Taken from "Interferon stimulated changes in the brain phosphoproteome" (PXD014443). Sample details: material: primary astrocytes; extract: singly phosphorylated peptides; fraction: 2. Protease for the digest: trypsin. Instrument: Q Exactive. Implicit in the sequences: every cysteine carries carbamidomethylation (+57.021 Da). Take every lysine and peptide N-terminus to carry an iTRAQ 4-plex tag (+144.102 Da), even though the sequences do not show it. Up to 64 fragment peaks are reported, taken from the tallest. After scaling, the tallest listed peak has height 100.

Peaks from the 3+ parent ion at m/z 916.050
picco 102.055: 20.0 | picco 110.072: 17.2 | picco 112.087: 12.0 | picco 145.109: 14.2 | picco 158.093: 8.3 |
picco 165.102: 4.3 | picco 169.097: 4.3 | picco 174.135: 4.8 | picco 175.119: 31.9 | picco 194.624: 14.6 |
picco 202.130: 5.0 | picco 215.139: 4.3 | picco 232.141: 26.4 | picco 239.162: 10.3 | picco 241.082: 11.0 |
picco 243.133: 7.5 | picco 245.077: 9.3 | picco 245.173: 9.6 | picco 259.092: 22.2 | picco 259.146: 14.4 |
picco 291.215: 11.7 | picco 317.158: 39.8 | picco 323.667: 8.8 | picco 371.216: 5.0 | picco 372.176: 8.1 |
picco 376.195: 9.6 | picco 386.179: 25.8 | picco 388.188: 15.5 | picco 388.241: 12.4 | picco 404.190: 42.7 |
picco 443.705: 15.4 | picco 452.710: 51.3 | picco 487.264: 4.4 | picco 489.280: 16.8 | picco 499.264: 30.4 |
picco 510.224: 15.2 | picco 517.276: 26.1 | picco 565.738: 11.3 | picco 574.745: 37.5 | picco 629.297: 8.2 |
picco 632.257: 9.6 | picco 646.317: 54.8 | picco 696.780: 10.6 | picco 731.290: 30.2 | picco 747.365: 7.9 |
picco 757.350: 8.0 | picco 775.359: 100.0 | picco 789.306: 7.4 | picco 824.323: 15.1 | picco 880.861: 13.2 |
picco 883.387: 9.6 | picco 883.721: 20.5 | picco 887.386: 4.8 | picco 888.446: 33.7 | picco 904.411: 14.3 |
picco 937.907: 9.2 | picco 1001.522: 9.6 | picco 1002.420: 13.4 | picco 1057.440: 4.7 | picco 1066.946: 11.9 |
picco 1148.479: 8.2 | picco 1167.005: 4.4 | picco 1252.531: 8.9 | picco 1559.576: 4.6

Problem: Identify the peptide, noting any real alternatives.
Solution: GDSIEEILADS[Phospho]EDEDEEEERGR
Est. probability: 0.99

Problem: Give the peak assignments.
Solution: 775.36 b(6), 646.32 b(5), 452.71 y(7)(2+), 404.19 b(3), 317.16 b(2), 574.75 y(9)(2+), 888.45 b(7), 175.12 y(1), 499.26 b(4)-H2O, 731.29 y(12)-H3PO4(2+), 232.14 y(2), 517.28 b(4), 386.18 b(3)-H2O, 259.09 int. EE, 883.72 precursor-H3PO4(3+) M+1, 102.06 immonium E, 489.28 a(4), 388.19 y(6)(2+), 443.71 y(7)-H2O(2+), 510.22 y(8)(2+), 824.32 y(14)-H3PO4(2+), 194.62 y(3)(2+), 259.15 y(4)(2+), 904.41 y(7), 145.11 intact tag, 1002.42 y(8)-NH3, 880.86 y(15)-H3PO4(2+), 388.24 y(3), 112.09 immonium R-NH3, 565.74 y(9)-H2O(2+), 241.08 int. EE-H2O, 696.78 y(11)(2+), 883.39 precursor-H3PO4(3+), 632.26 y(10)(2+), 1001.52 b(8), 376.20 a(3), 245.08 int. ED, 323.67 y(5)(2+), 158.09 y(1)-NH3, 629.30 y(5)-NH3, 1148.48 y(9), 372.18 int. IEE, 757.35 b(6)-H2O, 747.37 a(6), 243.13 int. IE, 371.22 y(3)-NH3, 202.13 b(1), 887.39 y(7)-NH3, 174.14 a(1), 215.14 int. IE-CO

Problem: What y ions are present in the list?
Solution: y1, y2, y3, y4, y5, y6, y7, y8, y9, y10 and y11.

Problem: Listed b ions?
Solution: b1, b2, b3, b4, b5, b6, b7 and b8.